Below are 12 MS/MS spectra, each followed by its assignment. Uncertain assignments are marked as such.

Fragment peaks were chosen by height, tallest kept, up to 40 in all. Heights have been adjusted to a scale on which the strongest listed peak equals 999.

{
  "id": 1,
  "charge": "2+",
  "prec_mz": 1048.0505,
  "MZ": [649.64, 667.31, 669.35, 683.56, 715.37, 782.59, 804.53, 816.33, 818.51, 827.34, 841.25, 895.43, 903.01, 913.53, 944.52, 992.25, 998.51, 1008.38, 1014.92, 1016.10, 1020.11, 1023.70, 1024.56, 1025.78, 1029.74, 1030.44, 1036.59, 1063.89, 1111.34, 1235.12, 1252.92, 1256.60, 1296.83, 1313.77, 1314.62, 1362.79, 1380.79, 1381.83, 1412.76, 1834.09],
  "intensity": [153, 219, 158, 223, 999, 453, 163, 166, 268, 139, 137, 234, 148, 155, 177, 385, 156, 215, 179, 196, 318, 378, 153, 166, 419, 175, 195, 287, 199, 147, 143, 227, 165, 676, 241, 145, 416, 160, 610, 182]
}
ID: IIDDLIVGSQPQTPQDIDK
Confidence in the match: probable, 90%
Species: Ceratopteris richardii
Peak annotations: 683.56 b6 | 715.37 y6 | 782.59 b7 | 816.33 y7 | 944.52 y8 | 1036.59 b10-H2O | 1256.60 y11 | 1313.77 y12 | 1314.62 y12 isotope | 1362.79 b13-H2O | 1380.79 b13 | 1381.83 b13 isotope | 1412.76 y13 | 1834.09 b17

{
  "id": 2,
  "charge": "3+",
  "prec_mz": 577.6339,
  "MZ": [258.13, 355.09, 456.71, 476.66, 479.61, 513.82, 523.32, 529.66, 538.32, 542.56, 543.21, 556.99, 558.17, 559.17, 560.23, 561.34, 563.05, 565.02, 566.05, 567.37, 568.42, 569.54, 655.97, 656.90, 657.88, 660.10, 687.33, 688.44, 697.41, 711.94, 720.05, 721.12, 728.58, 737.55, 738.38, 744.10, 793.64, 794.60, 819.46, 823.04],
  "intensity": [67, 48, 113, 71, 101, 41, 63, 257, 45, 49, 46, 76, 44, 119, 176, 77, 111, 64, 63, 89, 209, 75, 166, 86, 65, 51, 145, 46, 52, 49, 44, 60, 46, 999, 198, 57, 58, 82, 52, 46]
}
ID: SGIYFHNPQQEVLAK
Confidence in the match: confident, 99%
Species: Ceratopteris richardii
Peak annotations: 258.13 b3 | 456.71 y8^2 | 529.66 y13^3 | 559.17 y5 | 568.42 b5 | 569.54 b5 isotope | 655.97 y11^2 | 687.33 y6 | 688.44 y6 isotope | 737.55 y12^2 | 819.46 b7

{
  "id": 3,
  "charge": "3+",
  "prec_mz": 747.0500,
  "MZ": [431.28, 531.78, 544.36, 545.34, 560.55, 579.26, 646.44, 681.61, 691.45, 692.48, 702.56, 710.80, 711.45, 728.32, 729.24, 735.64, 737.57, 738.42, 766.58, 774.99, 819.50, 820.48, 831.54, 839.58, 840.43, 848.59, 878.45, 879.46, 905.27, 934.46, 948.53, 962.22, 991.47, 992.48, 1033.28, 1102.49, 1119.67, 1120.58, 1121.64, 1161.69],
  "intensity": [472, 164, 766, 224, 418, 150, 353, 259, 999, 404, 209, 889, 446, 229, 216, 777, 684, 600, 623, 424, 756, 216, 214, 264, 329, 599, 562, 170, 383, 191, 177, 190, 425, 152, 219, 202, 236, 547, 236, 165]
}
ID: SLQESQEFLDALNFLRSNK
Confidence in the match: possible, 60%
Peak annotations: 431.28 y11^3 | 531.78 y9^2 or b9^2 | 681.61 b12^2 | 878.45 y7 | 879.46 y7 isotope | 991.47 y8 | 992.48 y8 isotope

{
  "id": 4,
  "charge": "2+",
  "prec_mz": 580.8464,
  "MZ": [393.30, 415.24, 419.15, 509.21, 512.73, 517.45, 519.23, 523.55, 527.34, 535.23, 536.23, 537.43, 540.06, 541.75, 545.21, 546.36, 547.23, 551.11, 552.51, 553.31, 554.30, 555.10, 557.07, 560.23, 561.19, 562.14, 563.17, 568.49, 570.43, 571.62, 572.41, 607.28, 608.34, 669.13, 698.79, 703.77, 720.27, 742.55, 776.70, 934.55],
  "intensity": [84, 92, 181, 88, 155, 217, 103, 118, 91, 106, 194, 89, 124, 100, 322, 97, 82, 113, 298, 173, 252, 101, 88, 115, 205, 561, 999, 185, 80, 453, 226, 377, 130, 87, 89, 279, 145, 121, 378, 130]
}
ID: LLTLLGMPFR
Confidence in the match: probable, 90%
Species: Ceratopteris richardii
Peak annotations: 419.15 y3 | 554.30 b5 | 555.10 b5 isotope | 571.62 p-H2O^2 | 607.28 y5 | 608.34 y5 isotope | 720.27 y6 | 742.55 b7 | 934.55 y8

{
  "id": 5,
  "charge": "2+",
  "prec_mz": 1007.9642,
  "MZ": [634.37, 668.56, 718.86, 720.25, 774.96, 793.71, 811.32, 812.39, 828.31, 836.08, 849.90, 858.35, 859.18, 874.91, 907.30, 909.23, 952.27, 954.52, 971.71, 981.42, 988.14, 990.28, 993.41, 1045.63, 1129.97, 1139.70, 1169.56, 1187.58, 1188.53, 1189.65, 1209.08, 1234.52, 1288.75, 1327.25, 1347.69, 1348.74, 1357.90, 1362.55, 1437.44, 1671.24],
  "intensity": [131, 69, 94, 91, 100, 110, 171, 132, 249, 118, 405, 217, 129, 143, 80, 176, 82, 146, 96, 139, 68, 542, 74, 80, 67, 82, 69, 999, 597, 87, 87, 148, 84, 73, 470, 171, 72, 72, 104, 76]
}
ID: FNDQYC[Carbamidomethyl]PPFVIIDDSGK
Confidence in the match: probable, 90%
Species: Ceratopteris richardii
Peak annotations: 634.37 y6 | 668.56 b5 | 811.32 b6-NH3 | 828.31 b6 | 907.30 b7-H2O | 993.41 y9 | 1187.58 y11 | 1188.53 y11 isotope | 1347.69 y12 | 1348.74 y12 isotope

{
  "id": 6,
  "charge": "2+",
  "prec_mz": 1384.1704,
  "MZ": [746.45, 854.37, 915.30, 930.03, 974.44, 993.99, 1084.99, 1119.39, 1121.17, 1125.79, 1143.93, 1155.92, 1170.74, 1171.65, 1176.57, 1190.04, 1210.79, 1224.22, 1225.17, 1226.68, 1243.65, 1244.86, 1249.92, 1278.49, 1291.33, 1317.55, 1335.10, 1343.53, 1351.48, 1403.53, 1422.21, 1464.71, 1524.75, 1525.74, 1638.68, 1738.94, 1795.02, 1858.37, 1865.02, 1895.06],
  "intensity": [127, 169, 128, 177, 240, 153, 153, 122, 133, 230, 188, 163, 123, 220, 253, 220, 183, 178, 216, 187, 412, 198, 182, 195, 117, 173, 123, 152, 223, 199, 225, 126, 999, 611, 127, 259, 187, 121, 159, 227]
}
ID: QQEQPFDGVTIPAGQVYYIGANSER
Confidence in the match: probable, 90%
Species: Ceratopteris richardii
Peak annotations: 746.45 y7 | 1171.65 y10 | 1226.68 b11-NH3 | 1243.65 b11 | 1524.75 y14 | 1525.74 y14 isotope | 1738.94 y16 | 1895.06 y18

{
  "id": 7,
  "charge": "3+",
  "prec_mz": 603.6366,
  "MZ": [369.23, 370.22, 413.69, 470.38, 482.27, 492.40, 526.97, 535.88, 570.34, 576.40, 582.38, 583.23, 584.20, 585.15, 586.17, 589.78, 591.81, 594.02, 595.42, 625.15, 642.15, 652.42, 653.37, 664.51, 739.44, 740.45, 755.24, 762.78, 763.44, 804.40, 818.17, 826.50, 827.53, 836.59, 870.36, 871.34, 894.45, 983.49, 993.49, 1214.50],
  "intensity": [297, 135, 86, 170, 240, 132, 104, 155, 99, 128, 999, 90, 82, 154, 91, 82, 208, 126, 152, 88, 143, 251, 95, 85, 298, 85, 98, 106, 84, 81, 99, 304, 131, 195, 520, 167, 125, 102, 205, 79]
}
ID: HM[Oxidation]ELDLDLSSGLLGHR
Confidence in the match: confident, 99%
Species: Ceratopteris richardii
Peak annotations: 369.23 y3 | 413.69 y8^2 | 470.38 y9^2 | 482.27 y4 | 492.40 b8^2 | 526.97 b9-H2O^2 | 535.88 b9^2 | 570.34 b10-H2O^2 | 595.42 y5 | 642.15 y12^2 or b5 | 652.42 y6 | 653.37 y6 isotope | 664.51 b12^2 | 739.44 y7 | 740.45 y7 isotope | 755.24 b6 | 818.17 b15^2 | 826.50 y8 | 827.53 y8 isotope | 836.59 y15^2 | 870.36 b7 | 871.34 b7 isotope | 983.49 b8 | 1214.50 b11

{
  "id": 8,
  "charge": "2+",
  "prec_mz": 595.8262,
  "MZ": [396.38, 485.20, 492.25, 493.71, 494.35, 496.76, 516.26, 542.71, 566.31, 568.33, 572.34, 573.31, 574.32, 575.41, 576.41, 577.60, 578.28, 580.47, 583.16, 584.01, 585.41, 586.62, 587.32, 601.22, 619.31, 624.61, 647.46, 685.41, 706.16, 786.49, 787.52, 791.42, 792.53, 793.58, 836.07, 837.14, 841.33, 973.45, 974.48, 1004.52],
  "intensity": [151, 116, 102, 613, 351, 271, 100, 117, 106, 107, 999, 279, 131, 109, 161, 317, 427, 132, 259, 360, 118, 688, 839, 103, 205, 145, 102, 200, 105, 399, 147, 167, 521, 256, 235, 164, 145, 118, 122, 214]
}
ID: VSSMTIPSLQK
Confidence in the match: probable, 90%
Species: Ceratopteris richardii
Peak annotations: 572.34 y5 | 573.31 y5 isotope | 586.62 p-H2O^2 | 601.22 b6-H2O | 619.31 b6 | 685.41 y6 | 786.49 y7 | 787.52 y7 isotope | 1004.52 y9

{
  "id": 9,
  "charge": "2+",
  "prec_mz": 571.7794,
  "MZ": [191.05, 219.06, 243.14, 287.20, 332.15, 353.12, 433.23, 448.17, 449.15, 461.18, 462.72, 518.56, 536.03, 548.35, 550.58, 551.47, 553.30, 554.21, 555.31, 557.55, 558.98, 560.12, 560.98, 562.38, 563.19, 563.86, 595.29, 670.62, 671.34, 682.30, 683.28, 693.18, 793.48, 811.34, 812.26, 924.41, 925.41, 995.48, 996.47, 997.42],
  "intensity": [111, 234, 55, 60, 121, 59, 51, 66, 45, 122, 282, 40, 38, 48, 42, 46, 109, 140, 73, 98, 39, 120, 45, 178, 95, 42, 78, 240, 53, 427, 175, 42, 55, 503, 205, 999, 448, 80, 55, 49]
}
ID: FALESFWDK
Confidence in the match: confident, 99%
Peak annotations: 191.05 a2 | 219.06 b2 | 332.15 b3 | 433.23 a4 | 448.17 y3 | 461.18 b4 | 462.72 y7^2 | 548.35 b5 | 595.29 y4 | 682.30 y5 | 683.28 y5 isotope | 811.34 y6 | 812.26 y6 isotope | 924.41 y7 | 925.41 y7 isotope | 995.48 y8 | 996.47 b8

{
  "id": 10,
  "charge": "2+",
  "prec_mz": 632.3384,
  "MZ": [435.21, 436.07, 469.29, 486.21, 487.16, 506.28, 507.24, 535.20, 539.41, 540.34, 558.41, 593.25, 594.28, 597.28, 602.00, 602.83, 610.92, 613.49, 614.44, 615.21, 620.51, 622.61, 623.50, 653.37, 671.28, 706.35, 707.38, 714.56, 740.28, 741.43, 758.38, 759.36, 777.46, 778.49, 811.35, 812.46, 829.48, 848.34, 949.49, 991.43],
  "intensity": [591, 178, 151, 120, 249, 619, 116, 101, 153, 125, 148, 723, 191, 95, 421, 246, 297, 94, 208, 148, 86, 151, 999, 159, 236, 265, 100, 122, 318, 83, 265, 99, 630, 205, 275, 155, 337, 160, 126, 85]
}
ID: VSQTAALSAPYR
Confidence in the match: confident, 99%
Species: Ceratopteris richardii
Peak annotations: 435.21 y3 | 436.07 y3 isotope | 469.29 b5-H2O | 487.16 b5 | 506.28 y4 | 507.24 y4 isotope | 539.41 y10^2 | 558.41 b6 | 593.25 y5 | 594.28 y5 isotope | 623.50 p-H2O^2 | 653.37 b7-H2O | 671.28 b7 | 706.35 y6 | 707.38 y6 isotope | 740.28 b8-H2O | 741.43 b8-H2O isotope | 758.38 b8 | 759.36 b8 isotope | 777.46 y7 | 778.49 y7 isotope | 811.35 b9-H2O | 812.46 b9-H2O isotope | 829.48 b9 | 848.34 y8 | 949.49 y9

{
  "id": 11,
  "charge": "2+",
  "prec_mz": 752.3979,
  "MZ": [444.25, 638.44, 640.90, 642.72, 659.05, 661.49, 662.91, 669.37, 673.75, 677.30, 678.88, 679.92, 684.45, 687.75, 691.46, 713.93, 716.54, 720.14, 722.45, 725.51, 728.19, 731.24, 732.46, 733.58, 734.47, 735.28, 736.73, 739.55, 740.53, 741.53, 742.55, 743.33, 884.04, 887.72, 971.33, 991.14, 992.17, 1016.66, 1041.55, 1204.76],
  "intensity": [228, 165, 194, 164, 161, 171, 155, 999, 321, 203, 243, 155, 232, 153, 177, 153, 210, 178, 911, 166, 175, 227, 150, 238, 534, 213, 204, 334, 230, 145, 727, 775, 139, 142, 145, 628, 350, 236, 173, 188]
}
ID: IADTSDADAIISALK
Confidence in the match: possible, 60%
Peak annotations: 743.33 p-H2O^2 | 1016.66 y10 | 1204.76 y12

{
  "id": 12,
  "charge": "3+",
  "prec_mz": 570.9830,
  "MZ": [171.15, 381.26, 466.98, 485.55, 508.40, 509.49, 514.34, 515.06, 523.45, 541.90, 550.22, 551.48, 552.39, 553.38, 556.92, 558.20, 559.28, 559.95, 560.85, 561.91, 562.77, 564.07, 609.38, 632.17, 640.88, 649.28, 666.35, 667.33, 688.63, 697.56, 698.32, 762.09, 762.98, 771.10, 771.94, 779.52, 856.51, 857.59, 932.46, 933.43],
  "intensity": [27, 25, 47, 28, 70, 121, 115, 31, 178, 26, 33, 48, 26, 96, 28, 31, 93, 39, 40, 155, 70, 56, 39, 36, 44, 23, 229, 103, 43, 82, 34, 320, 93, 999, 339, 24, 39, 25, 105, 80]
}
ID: AVFLKEEDIGTFTIK
Confidence in the match: confident, 99%
Species: Ceratopteris richardii
Peak annotations: 171.15 b2 | 381.26 y7-H2O^2 | 466.98 b8^2 | 508.40 y4 | 514.34 b9-H2O^2 or y13^3 | 523.45 b9^2 | 559.28 b5 | 609.38 y5 | 640.88 y11^2 | 649.28 y6-NH3 | 666.35 y6 | 667.33 y6 isotope | 697.56 y12^2 | 762.09 y13-H2O^2 | 771.10 y13^2 | 779.52 y7 | 932.46 b8 | 933.43 b8 isotope

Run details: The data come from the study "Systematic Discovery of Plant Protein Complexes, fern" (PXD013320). Source species: Ceratopteris richardii. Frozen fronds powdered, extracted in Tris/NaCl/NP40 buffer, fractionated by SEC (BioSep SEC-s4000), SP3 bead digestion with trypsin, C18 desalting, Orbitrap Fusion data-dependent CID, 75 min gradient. Digestion protease: trypsin. Source instrument: Orbitrap Fusion. Fragment tolerance: 0.5 m/z.